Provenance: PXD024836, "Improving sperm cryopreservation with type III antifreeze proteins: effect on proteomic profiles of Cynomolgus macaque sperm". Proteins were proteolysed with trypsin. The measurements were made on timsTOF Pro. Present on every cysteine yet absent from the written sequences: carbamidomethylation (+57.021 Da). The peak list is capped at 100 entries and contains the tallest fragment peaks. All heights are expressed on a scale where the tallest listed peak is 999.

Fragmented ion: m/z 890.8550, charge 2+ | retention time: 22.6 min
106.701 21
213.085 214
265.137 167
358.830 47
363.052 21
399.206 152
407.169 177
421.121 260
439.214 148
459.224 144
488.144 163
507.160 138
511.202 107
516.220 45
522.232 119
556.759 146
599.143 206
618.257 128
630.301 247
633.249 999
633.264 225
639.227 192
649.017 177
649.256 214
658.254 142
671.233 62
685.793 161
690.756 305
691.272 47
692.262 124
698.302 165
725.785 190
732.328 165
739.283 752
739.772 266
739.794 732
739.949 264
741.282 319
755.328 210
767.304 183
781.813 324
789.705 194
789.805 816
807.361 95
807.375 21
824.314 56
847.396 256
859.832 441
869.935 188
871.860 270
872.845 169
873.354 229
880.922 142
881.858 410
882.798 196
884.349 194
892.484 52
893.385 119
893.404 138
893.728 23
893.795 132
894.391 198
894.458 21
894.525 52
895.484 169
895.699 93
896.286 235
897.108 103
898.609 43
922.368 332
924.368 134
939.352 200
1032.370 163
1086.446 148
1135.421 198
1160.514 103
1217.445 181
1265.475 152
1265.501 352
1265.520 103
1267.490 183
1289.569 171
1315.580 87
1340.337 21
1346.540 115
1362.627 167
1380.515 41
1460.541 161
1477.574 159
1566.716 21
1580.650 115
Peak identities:
  633.249 y(10) 2+
  789.805 y(13) 2+
  739.283 y(12) 2+
  881.858 p-H2O 2+
  1265.501 y(10)
  922.368 y(7)
  690.756 y(11) 2+
  1217.445 b(11)-H2O
  1460.541 y(12)-NH3
  1477.574 y(12)
  399.206 y(3)
  807.361 y(6)
  516.220 b(5)
  1380.515 y(11)
Ranked matches:
#1 TTTPDPMDDTCFSHR	near certain
Modified residues: only the fixed ones; Calculated mass: 1779.7192 Da; Intensity explained: 28%; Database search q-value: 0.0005; Stretches of unproven order: P6-D8, T10-F12, S13-R15